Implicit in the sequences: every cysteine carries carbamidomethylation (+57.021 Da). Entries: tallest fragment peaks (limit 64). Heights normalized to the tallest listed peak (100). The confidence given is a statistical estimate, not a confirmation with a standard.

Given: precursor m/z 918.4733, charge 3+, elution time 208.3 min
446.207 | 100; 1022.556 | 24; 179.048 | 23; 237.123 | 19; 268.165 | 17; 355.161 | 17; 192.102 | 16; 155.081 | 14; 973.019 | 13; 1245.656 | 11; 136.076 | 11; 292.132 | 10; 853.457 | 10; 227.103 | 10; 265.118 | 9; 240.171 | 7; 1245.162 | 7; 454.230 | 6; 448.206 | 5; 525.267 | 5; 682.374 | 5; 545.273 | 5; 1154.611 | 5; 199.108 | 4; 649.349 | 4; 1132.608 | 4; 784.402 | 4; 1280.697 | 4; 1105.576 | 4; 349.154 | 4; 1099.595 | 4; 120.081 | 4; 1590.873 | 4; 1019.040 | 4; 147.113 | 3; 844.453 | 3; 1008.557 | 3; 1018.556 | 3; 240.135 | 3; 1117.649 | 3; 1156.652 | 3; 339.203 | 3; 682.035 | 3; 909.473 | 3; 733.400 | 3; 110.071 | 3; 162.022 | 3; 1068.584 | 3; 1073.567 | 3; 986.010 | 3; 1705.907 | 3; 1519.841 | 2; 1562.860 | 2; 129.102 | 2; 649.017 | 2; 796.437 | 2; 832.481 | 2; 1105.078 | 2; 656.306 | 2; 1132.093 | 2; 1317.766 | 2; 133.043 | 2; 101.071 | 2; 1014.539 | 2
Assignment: YTPEQVAMATVTALHRTVPAAVPGIC
Confidence: 0.90
Modified residues: only the fixed ones
Elemental formula: C121H197N33O36S2
Theoretical neutral mass: 2752.4040 Da
Protein match: Fructose-bisphosphate aldolase B (ALDOB, P05062)
Residues: 244-269
Stretches of unproven order: Y1-T2, P3-V11, T12-V18, P19-A21
Annotation:
- 101.071: imm(Q)
- 110.071: imm(H)
- 133.043: imm(C(cam))
- 136.076: imm(Y)
- 155.081: int. PG
- 179.048: y1
- 199.108: int. TP
- 227.103: int. PE
- 237.123: a2
- 240.135: int. PAA
- 265.118: b2
- 268.165: int. VPA
- 292.132: y2
- 339.203: int. VPAA
- 349.154: y3
- 355.161: int. PEQ
- 446.207: y4
- 454.230: int. PEQV
- 525.267: int. PEQVA
- 545.273: y5
- 656.306: int. PEQVAM
- 784.402: y8
- 1105.078: b21++
- 1105.576: b21++ isotope
- 1154.611: b22++
- 1245.162: y24++
- 1245.656: y24++ isotope
- 1562.860: y15

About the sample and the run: The sample was sourced from Homo sapiens. Sample conditions: method: Q Exactive, LC-MS/MS. Dissociation method: HCD.